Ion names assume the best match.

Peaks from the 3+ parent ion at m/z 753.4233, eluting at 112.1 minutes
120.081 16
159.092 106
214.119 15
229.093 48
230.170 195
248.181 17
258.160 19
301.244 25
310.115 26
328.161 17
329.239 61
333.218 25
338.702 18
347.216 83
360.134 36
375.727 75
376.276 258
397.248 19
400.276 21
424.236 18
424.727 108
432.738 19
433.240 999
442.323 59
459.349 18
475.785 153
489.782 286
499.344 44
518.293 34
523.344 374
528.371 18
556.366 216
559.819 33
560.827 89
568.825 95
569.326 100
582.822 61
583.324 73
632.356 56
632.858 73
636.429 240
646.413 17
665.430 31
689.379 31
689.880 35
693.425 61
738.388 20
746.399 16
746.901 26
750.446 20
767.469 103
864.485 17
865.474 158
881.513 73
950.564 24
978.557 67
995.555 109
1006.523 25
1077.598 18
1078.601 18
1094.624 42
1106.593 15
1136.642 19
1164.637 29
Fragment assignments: 433.240 is b6 2+; 523.344 is y2; 489.782 is b7 2+; 376.276 is y1; 636.429 is y3; 556.366 is b3; 230.170 is intact tag; 865.474 is b6; 995.555 is y6; 424.727 is b6-NH3 2+; 159.092 is imm. W; 767.469 is y4; 347.216 is b4 2+; 375.727 is b5 2+; 632.858 is b9 2+ isotope; 881.513 is y5; 583.324 is b8 2+ isotope; 978.557 is b7; 693.425 is b4; 582.822 is b8 2+; 329.239 is b1; 442.323 is b2; 632.356 is b9 2+; 229.093 is int. NN; 1094.624 is y7; 360.134 is int. NNM; 689.880 is b10 2+ isotope; 665.430 is a4; 689.379 is b10 2+; 1164.637 is b8; 310.115 is int. HGD; 746.901 is b11 2+ isotope; 301.244 is a1; 950.564 is a7; 750.446 is b5; 1136.642 is a8; 424.236 is b6-H2O 2+; 528.371 is a3; 1078.601 is y7-NH3 isotope; 1077.598 is y7-NH3; 338.702 is b4-NH3 2+; 328.161 is int. VNN; 864.485 is y5-NH3; 746.399 is b11 2+; 120.081 is imm. F; 214.119 is int. VN
Likeliest peptide: (tmt)-VLNHGDLWVNNMLFK(tmt)
Estimated confidence: very strong, 99%
Chemical formula: C99[13C]8H166N24[15N]2O25S
Calculated mass: 2257.2447 Da
Precursor mass error: +1.5 ppm
Backbone bonds with an ion: 14 of 14
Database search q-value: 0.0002
Observed mass: 2257.248 Da
Order taken from the database: none

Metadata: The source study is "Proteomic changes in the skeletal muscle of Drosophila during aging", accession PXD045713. The analysed material came from Drosophila melanogaster. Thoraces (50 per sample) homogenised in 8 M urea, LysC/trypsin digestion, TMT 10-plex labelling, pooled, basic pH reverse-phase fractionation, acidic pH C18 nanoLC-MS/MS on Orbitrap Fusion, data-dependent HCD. Experimental condition: run type: fraction series; strain: w1118; material: thorax (skeletal muscle), male; mixed conditions: age 1 week and 8 weeks; fraction: 14. Digest: trypsin. These are HCD spectra acquired on Orbitrap Fusion.